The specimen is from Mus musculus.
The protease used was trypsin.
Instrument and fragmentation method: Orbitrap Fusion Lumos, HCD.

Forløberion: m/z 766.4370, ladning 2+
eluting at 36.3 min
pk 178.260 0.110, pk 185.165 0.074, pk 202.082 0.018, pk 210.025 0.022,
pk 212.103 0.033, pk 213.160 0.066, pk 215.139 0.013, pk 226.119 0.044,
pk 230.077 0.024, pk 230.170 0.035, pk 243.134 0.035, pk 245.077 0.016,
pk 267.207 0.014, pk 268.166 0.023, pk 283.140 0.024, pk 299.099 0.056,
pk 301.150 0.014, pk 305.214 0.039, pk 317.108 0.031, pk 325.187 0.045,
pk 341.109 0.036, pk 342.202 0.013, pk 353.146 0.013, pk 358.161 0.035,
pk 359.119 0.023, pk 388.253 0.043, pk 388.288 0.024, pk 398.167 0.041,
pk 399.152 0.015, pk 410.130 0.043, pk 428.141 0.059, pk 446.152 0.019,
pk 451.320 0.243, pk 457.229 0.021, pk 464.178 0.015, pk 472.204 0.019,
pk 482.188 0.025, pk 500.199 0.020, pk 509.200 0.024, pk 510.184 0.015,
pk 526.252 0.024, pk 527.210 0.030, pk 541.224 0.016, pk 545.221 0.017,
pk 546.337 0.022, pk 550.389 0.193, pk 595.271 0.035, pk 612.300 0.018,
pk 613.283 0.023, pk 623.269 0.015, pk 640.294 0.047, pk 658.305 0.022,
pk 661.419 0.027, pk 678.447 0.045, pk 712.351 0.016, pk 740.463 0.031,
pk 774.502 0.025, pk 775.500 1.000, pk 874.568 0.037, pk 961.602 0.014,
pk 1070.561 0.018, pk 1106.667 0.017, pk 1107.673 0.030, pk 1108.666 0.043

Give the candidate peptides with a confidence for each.
* VLEDNSVPQVK[+304.2071] (99%)

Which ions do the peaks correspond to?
[(185.165, "a2"), (202.082, "int(NS)"), (213.160, "b2"), (215.139, "int(LE-CO)"), (226.119, "int(PQ)"), (230.077, "int(DN)"), (243.134, "int(LE)"), (245.077, "int(ED)"), (283.140, "int(NSV-H2O)"), (299.099, "int(DNS-H2O)"), (301.150, "int(NSV)"), (305.214, "tag ion"), (317.108, "int(DNS)"), (325.187, "int(VPQ)"), (341.109, "int(EDN-H2O)"), (342.202, "b3"), (358.161, "int(LED)"), (359.119, "int(EDN)"), (446.152, "int(EDNS)"), (451.320, "y1"), (457.229, "b4"), (472.204, "int(LEDN)"), (550.389, "y2"), (640.294, "b6-H2O"), (658.305, "b6"), (661.419, "y3-NH3"), (678.447, "y3"), (775.500, "y4"), (874.568, "y5"), (961.602, "y6")]

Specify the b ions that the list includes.
b2, b3, b4 and b6.

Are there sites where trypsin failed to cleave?
Missed cleavages: none.